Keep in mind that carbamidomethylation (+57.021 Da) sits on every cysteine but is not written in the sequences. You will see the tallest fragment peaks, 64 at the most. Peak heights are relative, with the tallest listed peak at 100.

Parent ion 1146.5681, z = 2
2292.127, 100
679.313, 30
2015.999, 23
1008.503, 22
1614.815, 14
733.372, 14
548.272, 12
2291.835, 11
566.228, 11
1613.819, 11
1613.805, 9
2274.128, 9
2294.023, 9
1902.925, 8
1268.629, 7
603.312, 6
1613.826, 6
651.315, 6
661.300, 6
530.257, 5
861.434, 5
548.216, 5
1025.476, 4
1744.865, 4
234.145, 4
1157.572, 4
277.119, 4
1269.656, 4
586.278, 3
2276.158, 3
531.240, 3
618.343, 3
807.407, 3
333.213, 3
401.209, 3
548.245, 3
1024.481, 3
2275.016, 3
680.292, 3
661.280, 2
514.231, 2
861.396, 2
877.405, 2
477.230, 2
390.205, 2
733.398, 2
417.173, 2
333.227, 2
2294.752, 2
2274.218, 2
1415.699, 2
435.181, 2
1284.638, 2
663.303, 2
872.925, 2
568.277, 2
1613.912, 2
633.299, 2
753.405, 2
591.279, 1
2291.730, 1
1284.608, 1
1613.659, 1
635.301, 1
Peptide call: FEISAMPTFLFFQN(deam)GEVVSK
Probability correct: 0.98
Elemental formula: C108H158N22O31S | Calculated monoisotopic mass: 2291.1184 Da | Matched intensity: 69% | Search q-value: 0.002 | Neutral mass: 2291.122 Da | Residues whose order the peaks leave open: F1-E2, P7-T8, L10-F11, G15-V17, S19-K20
Fragment matches:
234.145 y2+
277.119 b2+
333.213 y3+
390.205 b3+
477.230 b4+
530.257 b5-H2O+
548.272 b5+
618.343 y6+
651.315 a6+
661.300 b6-H2O+
679.313 b6+
733.372 y7+
807.407 y14++
861.434 y8+
872.925 y15++
877.405 b8+
1008.503 y9+
1024.481 b9+
1268.629 y11+
1284.638 b11+
1415.699 y12+
1613.819 y14+
1614.815 y14+ 13C
1744.865 y15+
1902.925 y17+
2015.999 y18+
2292.127 prec+

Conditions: Proteolysis: trypsin. Acquisition details: instrument autoflex, fragmentation CID.